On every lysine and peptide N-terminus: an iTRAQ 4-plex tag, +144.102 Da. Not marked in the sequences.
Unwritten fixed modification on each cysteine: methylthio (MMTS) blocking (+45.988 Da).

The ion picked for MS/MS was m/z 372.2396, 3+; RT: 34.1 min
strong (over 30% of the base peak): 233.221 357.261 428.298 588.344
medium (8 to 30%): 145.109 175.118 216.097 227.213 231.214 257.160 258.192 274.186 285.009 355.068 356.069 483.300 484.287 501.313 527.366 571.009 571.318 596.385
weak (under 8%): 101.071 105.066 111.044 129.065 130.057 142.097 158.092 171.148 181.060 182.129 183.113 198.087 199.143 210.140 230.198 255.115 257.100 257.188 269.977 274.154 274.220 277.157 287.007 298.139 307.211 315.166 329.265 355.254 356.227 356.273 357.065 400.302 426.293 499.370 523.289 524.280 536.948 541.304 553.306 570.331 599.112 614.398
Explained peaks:
* 175.118 = y1 +R
* 274.186 = y2 +V
* 501.313 = y4 +QV
* 588.344 = y5 +S
* 258.192 = b1 +L
* 357.261 = b2 +V
* 428.298 = b3 +A
* 527.366 = b4 +V
* 614.398 = b5 +S
* 158.092 = y1-NH3
* 257.160 = y2-NH3
* 356.227 = y3-NH3
* 483.300 = y4-H2O
* 484.287 = y4-NH3
* 570.331 = y5-H2O
* 571.318 = y5-NH3
* 596.385 = b5-H2O
* 230.198 = a1
* 329.265 = a2
* 400.302 = a3
* 499.370 = a4
* 171.148 = internal-VV-CO
* 198.087 = internal-SQ-H2O
* 199.143 = internal-VV
* 216.097 = internal-SQ
* 315.166 = internal-VSQ
* 101.071 = imm Q
* 145.109 = whole tag
Top candidate: LVAVSQVVR, 0.99
PTMs: only the fixed ones
Elemental formula: C47[13C]3H91N14[15N]O13
Calculated monoisotopic mass: 1113.6992 Da
Share of listed intensity explained: 68%
Cleavages seen: 7 of 8
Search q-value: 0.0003
Observed mass: 1113.697 Da
Residues whose order the peaks leave open: Q6-V7

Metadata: Species in the dataset: Triticum aestivum and Triticum turgidum subsp. durum. Conditions of this sample: material: wholemeal flour (grain); extract: total extractable protein (50% 1-propanol, Tris-HCl, DTT), tryptic peptides; itraq mix: control cultivar (114, 116) and ATI-silenced line (115, 117). Peptides were produced with trypsin as the protease. For these measurements the instrument was Q Exactive HF.